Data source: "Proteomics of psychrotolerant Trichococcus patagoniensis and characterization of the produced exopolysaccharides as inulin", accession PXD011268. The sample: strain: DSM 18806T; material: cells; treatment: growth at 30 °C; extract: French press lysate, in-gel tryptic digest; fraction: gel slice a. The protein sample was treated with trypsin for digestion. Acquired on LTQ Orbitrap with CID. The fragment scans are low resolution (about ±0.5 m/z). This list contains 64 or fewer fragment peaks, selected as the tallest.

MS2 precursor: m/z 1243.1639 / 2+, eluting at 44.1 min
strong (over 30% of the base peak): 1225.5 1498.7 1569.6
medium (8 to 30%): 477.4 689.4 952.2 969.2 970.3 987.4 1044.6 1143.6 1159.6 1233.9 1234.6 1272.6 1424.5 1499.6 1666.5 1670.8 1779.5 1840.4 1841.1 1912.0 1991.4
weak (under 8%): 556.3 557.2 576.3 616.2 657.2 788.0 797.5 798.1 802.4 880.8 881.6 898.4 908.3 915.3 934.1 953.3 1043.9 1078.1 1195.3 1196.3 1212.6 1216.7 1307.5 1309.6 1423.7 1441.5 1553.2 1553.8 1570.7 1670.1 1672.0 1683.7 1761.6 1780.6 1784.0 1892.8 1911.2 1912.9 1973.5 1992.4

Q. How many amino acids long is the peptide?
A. 24 amino acid residues.

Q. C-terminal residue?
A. Arginine, R.

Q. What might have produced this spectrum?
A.
1. QAMKDAGLTAPEIDEIILVGGSTR (prob. 0.99)

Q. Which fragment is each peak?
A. 477.4 [y5]; 576.3 [y6]; 689.4 [y7]; 802.4 [y8]; 915.3 [y9]; 1044.6 [y10]; 1159.6 [y11]; 1272.6 [y12]; 1498.7 [y14]; 1569.6 [y15]; 1670.8 [y16]; 1784.0 [y17]; 1841.1 [y18]; 1912.0 [y19]; 1078.1 [y21(2+)]; 1143.6 [y22(2+)]; 987.4 [b10]; 1441.5 [b14]; 1683.7 [b16]; 556.3 [b5-H2O]; 557.2 [b5-NH3]; 797.5 [b8-H2O]; 969.2 [b10-H2O]; 970.3 [b10-NH3]; 1309.6 [b13-NH3]; 1423.7 [b14-H2O]; 1424.5 [b14-NH3]; 1553.8 [b15-NH3]; 1233.9 [precursor-H2O(2+)]; 1499.6 [y14 iso1]; 1672.0 [y16 iso1]; 1912.9 [y19 iso1]

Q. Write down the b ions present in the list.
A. b10, b14 and b16.